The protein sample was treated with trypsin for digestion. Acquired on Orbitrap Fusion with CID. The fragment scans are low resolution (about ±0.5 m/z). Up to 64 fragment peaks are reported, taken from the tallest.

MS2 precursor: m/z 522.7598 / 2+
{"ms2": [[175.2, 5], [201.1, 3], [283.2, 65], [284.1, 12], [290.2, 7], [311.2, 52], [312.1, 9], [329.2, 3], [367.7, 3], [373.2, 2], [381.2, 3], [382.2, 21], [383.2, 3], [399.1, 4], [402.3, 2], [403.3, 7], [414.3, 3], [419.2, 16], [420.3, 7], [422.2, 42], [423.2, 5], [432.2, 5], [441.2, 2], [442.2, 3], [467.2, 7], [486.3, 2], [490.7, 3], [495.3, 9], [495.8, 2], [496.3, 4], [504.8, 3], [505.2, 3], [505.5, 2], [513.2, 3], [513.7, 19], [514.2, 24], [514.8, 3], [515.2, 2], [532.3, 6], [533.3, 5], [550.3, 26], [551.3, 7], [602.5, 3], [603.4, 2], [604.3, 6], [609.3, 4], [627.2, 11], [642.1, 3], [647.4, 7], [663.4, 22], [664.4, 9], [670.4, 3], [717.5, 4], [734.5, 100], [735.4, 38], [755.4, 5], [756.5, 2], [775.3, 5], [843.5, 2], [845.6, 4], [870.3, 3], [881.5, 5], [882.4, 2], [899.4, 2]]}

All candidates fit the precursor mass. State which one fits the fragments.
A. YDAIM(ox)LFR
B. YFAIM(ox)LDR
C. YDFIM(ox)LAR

Answer: B
Number of matched b and y ions: 4 for A, 15 for B and 4 for C.

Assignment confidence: 0.99
Peak assignments:
175.2,y1
283.2,a2
290.2,y2
311.2,b2
382.2,b3
383.2,b3 isotope
403.3,y3
495.3,b4
513.7,precursor-H2O++
532.3,y4-H2O
550.3,y4
551.3,y4 isotope
663.4,y5
664.4,y5 isotope
717.5,y6-NH3
734.5,y6
735.4,y6 isotope
755.4,b6
756.5,b6 isotope
881.5,y7
882.4,y7 isotope